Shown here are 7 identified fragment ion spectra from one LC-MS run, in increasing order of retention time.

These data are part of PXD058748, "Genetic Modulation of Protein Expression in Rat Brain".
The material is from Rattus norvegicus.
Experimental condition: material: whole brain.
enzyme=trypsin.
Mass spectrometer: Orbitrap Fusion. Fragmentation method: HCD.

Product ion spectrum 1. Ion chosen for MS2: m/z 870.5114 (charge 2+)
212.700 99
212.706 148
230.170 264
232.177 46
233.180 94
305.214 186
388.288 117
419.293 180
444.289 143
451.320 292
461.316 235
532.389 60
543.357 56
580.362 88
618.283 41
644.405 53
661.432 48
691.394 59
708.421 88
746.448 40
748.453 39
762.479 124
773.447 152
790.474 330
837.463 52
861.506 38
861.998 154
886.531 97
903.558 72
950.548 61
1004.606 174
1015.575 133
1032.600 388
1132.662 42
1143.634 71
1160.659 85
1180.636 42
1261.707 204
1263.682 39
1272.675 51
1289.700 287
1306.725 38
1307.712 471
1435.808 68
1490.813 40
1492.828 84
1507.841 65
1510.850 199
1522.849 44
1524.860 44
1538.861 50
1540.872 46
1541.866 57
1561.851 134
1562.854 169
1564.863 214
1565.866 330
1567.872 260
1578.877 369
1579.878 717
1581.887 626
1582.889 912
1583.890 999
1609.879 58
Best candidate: [TMTpro]-RVTELEQEK[TMTpro]
Certainty: secure, 99%
Also possible: none
Explained peaks:
212.700 99 unknown
212.706 148 unknown
230.170 264 unknown
232.177 46 unknown
233.180 94 unknown
305.214 186 whole tag
388.288 117 unknown
419.293 180 unknown
444.289 143 unknown
451.320 292 y1
461.316 235 b1
532.389 60 a2
543.357 56 b2-NH3
580.362 88 y2
618.283 41 unknown
644.405 53 b3-NH3
661.432 48 b3
691.394 59 y3-NH3
708.421 88 y3
746.448 40 unknown
748.453 39 unknown
762.479 124 a4
773.447 152 b4-NH3
790.474 330 b4
837.463 52 y4
861.506 38 p-H2O²⁺
861.998 154 p-NH3²⁺
886.531 97 b5-NH3
903.558 72 b5
950.548 61 y5
1004.606 174 a6
1015.575 133 b6-NH3
1032.600 388 b6
1132.662 42 a7
1143.634 71 b7-NH3
1160.659 85 b7
1180.636 42 y7
1261.707 204 y8-H2O
1263.682 39 unknown
1272.675 51 b8-NH3
1289.700 287 b8
1306.725 38 unknown
1307.712 471 unknown
1435.808 68 unknown
1490.813 40 unknown
1492.828 84 unknown
1507.841 65 unknown
1510.850 199 unknown
1522.849 44 unknown
1524.860 44 unknown
1538.861 50 unknown
1540.872 46 unknown
1541.866 57 unknown
1561.851 134 unknown
1562.854 169 unknown
1564.863 214 unknown
1565.866 330 unknown
1567.872 260 unknown
1578.877 369 unknown
1579.878 717 unknown
1581.887 626 unknown
1582.889 912 unknown
1583.890 999 unknown
1609.879 58 unknown

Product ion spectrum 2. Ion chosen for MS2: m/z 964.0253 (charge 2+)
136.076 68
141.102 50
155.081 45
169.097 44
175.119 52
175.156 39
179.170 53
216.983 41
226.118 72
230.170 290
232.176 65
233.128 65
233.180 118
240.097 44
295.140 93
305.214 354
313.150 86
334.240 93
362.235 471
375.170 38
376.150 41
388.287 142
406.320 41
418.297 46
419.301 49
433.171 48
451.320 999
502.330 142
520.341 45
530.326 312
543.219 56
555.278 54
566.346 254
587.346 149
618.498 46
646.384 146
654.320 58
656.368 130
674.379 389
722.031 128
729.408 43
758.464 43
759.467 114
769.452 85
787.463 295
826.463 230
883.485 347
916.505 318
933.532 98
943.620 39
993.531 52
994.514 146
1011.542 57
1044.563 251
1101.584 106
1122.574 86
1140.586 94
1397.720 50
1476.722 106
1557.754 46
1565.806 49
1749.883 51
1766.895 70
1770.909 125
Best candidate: [TMTpro]-GPAGSIEQGPYDK[TMTpro]
Certainty: secure, 99%
Also possible: none
Explained peaks:
136.076 68 Imm-Y
141.102 50 int PA-CO
155.081 45 int GP
169.097 44 int PA
175.119 52 unknown
175.156 39 unknown
179.170 53 unknown
216.983 41 unknown
226.118 72 int PAG
230.170 290 unknown
232.176 65 unknown
233.128 65 unknown
233.180 118 unknown
240.097 44 unknown
295.140 93 unknown
305.214 354 whole tag
313.150 86 int PAGS
334.240 93 a1
362.235 471 b1
375.170 38 unknown
376.150 41 int PYD
388.287 142 unknown
406.320 41 unknown
418.297 46 unknown
419.301 49 unknown
433.171 48 int GPYD
451.320 999 y1
502.330 142 a3
520.341 45 unknown
530.326 312 b3
543.219 56 unknown
555.278 54 int PAGSIE
566.346 254 y2
587.346 149 b4
618.498 46 unknown
646.384 146 a5
654.320 58 unknown
656.368 130 b5-H2O
674.379 389 b5
722.031 128 unknown
729.408 43 y3
758.464 43 unknown
759.467 114 a6
769.452 85 b6-H2O
787.463 295 b6
826.463 230 y4
883.485 347 y5
916.505 318 b7
933.532 98 unknown
943.620 39 unknown
993.531 52 y6-H2O
994.514 146 y6-NH3
1011.542 57 y6
1044.563 251 b8
1101.584 106 b9
1122.574 86 y7-H2O
1140.586 94 y7
1397.720 50 y10
1476.722 106 b12
1557.754 46 unknown
1565.806 49 y12
1749.883 51 unknown
1766.895 70 unknown
1770.909 125 unknown

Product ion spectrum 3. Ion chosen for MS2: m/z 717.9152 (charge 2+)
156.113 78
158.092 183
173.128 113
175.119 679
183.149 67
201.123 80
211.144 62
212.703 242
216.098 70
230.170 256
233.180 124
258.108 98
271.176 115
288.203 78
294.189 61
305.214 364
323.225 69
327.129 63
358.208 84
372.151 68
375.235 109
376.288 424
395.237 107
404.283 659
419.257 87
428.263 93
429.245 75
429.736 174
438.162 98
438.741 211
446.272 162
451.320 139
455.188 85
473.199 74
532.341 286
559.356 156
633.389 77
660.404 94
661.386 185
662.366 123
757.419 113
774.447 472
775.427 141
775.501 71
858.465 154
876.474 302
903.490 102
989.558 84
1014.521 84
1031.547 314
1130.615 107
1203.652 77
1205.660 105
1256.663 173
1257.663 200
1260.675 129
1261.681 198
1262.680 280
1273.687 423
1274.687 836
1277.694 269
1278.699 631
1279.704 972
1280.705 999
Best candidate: [TMTpro]-VQENTIASLR
Certainty: secure, 99%
Also possible: none
Explained peaks:
156.113 78 unknown
158.092 183 y1-NH3
173.128 113 unknown
175.119 679 y1
183.149 67 unknown
201.123 80 unknown
211.144 62 unknown
212.703 242 unknown
216.098 70 unknown
230.170 256 unknown
233.180 124 unknown
258.108 98 unknown
271.176 115 y2-NH3
288.203 78 y2
294.189 61 unknown
305.214 364 whole tag
323.225 69 unknown
327.129 63 unknown
358.208 84 y3-NH3
372.151 68 int QEN
375.235 109 y3
376.288 424 a1
395.237 107 unknown
404.283 659 b1
419.257 87 unknown
428.263 93 y4-H2O
429.245 75 y4-NH3
429.736 174 unknown
438.162 98 unknown
438.741 211 unknown
446.272 162 y4
451.320 139 unknown
455.188 85 unknown
473.199 74 int QENT
532.341 286 b2
559.356 156 y5
633.389 77 a3
660.404 94 y6
661.386 185 b3
662.366 123 unknown
757.419 113 b4-H2O
774.447 472 y7
775.427 141 b4
775.501 71 unknown
858.465 154 b5-H2O
876.474 302 b5
903.490 102 y8
989.558 84 b6
1014.521 84 y9-NH3
1031.547 314 y9
1130.615 107 unknown
1203.652 77 unknown
1205.660 105 unknown
1256.663 173 unknown
1257.663 200 unknown
1260.675 129 unknown
1261.681 198 unknown
1262.680 280 unknown
1273.687 423 unknown
1274.687 836 unknown
1277.694 269 unknown
1278.699 631 unknown
1279.704 972 unknown
1280.705 999 unknown

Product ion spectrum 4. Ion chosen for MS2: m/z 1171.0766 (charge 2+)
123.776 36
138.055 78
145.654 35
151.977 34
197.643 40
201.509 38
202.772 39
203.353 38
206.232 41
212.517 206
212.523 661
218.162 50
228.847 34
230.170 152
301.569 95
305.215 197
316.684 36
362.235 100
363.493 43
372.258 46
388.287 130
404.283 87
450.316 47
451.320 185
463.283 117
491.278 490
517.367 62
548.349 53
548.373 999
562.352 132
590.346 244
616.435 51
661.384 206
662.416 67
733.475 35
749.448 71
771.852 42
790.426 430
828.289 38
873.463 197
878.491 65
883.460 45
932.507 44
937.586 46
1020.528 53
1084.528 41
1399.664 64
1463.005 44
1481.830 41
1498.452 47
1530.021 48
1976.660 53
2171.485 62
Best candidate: [TMTpro]-GEVAEM[Oxidation]FSYEESNPK[TMTpro]
Certainty: secure, 99%
Also possible: none
Explained peaks:
123.776 36 unknown
138.055 78 unknown
145.654 35 unknown
151.977 34 unknown
197.643 40 unknown
201.509 38 unknown
202.772 39 unknown
203.353 38 unknown
206.232 41 unknown
212.517 206 unknown
212.523 661 unknown
218.162 50 unknown
228.847 34 unknown
230.170 152 unknown
301.569 95 unknown
305.215 197 whole tag
316.684 36 unknown
362.235 100 b1
363.493 43 unknown
372.258 46 unknown
388.287 130 unknown
404.283 87 unknown
450.316 47 unknown
451.320 185 y1
463.283 117 a2
491.278 490 b2
517.367 62 unknown
548.349 53 unknown
548.373 999 y2
562.352 132 a3
590.346 244 b3
616.435 51 unknown
661.384 206 b4
662.416 67 y3
733.475 35 unknown
749.448 71 y4
771.852 42 unknown
790.426 430 b5
828.289 38 unknown
873.463 197 b6-CH4SO
878.491 65 y5
883.460 45 unknown
932.507 44 unknown
937.586 46 unknown
1020.528 53 b7-CH4SO
1084.528 41 b7
1399.664 64 b10-CH4SO
1463.005 44 unknown
1481.830 41 unknown
1498.452 47 unknown
1530.021 48 unknown
1976.660 53 unknown
2171.485 62 unknown

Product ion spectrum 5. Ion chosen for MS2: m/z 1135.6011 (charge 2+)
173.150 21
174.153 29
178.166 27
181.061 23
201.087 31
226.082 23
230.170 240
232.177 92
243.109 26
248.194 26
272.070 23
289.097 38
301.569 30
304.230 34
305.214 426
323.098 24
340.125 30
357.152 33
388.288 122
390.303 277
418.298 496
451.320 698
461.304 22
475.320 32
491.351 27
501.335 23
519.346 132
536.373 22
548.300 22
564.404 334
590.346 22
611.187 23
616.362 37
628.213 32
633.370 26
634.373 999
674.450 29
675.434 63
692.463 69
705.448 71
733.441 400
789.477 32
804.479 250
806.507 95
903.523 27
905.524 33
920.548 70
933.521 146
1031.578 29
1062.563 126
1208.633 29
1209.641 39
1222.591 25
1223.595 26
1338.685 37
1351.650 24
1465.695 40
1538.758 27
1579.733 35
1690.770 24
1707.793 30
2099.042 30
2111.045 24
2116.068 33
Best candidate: [TMTpro]-LTDVAEEC[Carbamidomethyl]QNNQLK[TMTpro]
Certainty: secure, 99%
Also possible: none
Explained peaks:
173.150 21 unknown
174.153 29 unknown
178.166 27 unknown
181.061 23 unknown
201.087 31 int AE
226.082 23 unknown
230.170 240 unknown
232.177 92 unknown
243.109 26 int QN
248.194 26 unknown
272.070 23 unknown
289.097 38 int C[Carbamidomethyl]Q
301.569 30 unknown
304.230 34 unknown
305.214 426 whole tag
323.098 24 unknown
340.125 30 unknown
357.152 33 int QNN
388.288 122 unknown
390.303 277 a1
418.298 496 b1
451.320 698 y1
461.304 22 unknown
475.320 32 unknown
491.351 27 a2
501.335 23 b2-H2O
519.346 132 b2
536.373 22 unknown
548.300 22 unknown
564.404 334 y2
590.346 22 unknown
611.187 23 unknown
616.362 37 b3-H2O
628.213 32 unknown
633.370 26 unknown
634.373 999 b3
674.450 29 y3-H2O
675.434 63 y3-NH3
692.463 69 y3
705.448 71 a4
733.441 400 b4
789.477 32 y4-NH3
804.479 250 b5
806.507 95 y4
903.523 27 y5-NH3
905.524 33 a6
920.548 70 y5
933.521 146 b6
1031.578 29 y6-NH3
1062.563 126 b7
1208.633 29 y7
1209.641 39 y7 M+1
1222.591 25 b8
1223.595 26 b8 M+1
1338.685 37 unknown
1351.650 24 unknown
1465.695 40 unknown
1538.758 27 unknown
1579.733 35 unknown
1690.770 24 unknown
1707.793 30 unknown
2099.042 30 unknown
2111.045 24 unknown
2116.068 33 unknown

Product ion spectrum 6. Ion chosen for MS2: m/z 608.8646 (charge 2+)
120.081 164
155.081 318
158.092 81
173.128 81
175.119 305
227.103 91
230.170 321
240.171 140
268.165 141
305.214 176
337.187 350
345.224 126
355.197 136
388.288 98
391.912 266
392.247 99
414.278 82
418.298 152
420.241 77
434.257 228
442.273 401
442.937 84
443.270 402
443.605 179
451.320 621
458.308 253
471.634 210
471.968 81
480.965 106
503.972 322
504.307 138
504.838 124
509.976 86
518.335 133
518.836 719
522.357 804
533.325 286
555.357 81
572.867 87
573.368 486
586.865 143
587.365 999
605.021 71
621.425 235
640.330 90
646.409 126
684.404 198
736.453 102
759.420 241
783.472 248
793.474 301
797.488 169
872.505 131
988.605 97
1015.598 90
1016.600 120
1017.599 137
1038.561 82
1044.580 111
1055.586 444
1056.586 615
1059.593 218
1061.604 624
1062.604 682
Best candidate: [TMTpro]-EVEPLLGR
Certainty: probable, 90%
Also possible: none
Explained peaks:
120.081 164 unknown
155.081 318 unknown
158.092 81 y1-NH3
173.128 81 unknown
175.119 305 y1
227.103 91 unknown
230.170 321 unknown
240.171 140 unknown
268.165 141 unknown
305.214 176 whole tag
337.187 350 unknown
345.224 126 y3
355.197 136 unknown
388.288 98 unknown
391.912 266 unknown
392.247 99 unknown
414.278 82 unknown
418.298 152 unknown
420.241 77 unknown
434.257 228 b1
442.273 401 unknown
442.937 84 unknown
443.270 402 unknown
443.605 179 unknown
451.320 621 unknown
458.308 253 y4
471.634 210 unknown
471.968 81 unknown
480.965 106 unknown
503.972 322 unknown
504.307 138 unknown
504.838 124 unknown
509.976 86 unknown
518.335 133 unknown
518.836 719 unknown
522.357 804 unknown
533.325 286 b2
555.357 81 y5
572.867 87 unknown
573.368 486 unknown
586.865 143 unknown
587.365 999 unknown
605.021 71 unknown
621.425 235 unknown
640.330 90 unknown
646.409 126 unknown
684.404 198 y6
736.453 102 unknown
759.420 241 b4
783.472 248 y7
793.474 301 unknown
797.488 169 unknown
872.505 131 b5
988.605 97 unknown
1015.598 90 unknown
1016.600 120 unknown
1017.599 137 unknown
1038.561 82 unknown
1044.580 111 unknown
1055.586 444 unknown
1056.586 615 unknown
1059.593 218 unknown
1061.604 624 unknown
1062.604 682 unknown

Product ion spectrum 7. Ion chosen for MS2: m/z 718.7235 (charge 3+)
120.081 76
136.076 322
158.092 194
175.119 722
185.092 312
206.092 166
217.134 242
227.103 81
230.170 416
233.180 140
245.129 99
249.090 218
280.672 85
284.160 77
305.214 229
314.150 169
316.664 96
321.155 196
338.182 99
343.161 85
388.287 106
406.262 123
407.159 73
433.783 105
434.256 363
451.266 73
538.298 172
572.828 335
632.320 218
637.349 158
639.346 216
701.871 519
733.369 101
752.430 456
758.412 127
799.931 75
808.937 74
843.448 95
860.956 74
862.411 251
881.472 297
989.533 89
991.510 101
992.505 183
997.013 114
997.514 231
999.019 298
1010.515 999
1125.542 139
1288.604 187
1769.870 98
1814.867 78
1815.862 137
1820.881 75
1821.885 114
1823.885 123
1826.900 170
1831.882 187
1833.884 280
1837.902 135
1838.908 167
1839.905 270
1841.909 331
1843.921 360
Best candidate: [TMTpro]-EK[TMTpro]YDEEITSLYR
Certainty: secure, 99%
Also possible: none
Explained peaks:
120.081 76 unknown
136.076 322 Imm-Y
158.092 194 y1-NH3
175.119 722 y1
185.092 312 unknown
206.092 166 unknown
217.134 242 unknown
227.103 81 unknown
230.170 416 unknown
233.180 140 unknown
245.129 99 unknown
249.090 218 unknown
280.672 85 unknown
284.160 77 unknown
305.214 229 whole tag
314.150 169 unknown
316.664 96 unknown
321.155 196 y2-NH3
338.182 99 y2
343.161 85 unknown
388.287 106 unknown
406.262 123 a1
407.159 73 unknown
433.783 105 b2²⁺
434.256 363 b1
451.266 73 y3
538.298 172 y4
572.828 335 b4²⁺
632.320 218 unknown
637.349 158 b5²⁺
639.346 216 y5
701.871 519 b6²⁺
733.369 101 unknown
752.430 456 y6
758.412 127 b7²⁺
799.931 75 b8-H2O²⁺
808.937 74 b8²⁺
843.448 95 b9-H2O²⁺
860.956 74 y11²⁺
862.411 251 unknown
881.472 297 y7
989.533 89 unknown
991.510 101 unknown
992.505 183 y8-H2O
997.013 114 unknown
997.514 231 unknown
999.019 298 unknown
1010.515 999 y8
1125.542 139 y9
1288.604 187 y10
1769.870 98 unknown
1814.867 78 unknown
1815.862 137 unknown
1820.881 75 unknown
1821.885 114 unknown
1823.885 123 unknown
1826.900 170 unknown
1831.882 187 unknown
1833.884 280 unknown
1837.902 135 unknown
1838.908 167 unknown
1839.905 270 unknown
1841.909 331 unknown
1843.921 360 unknown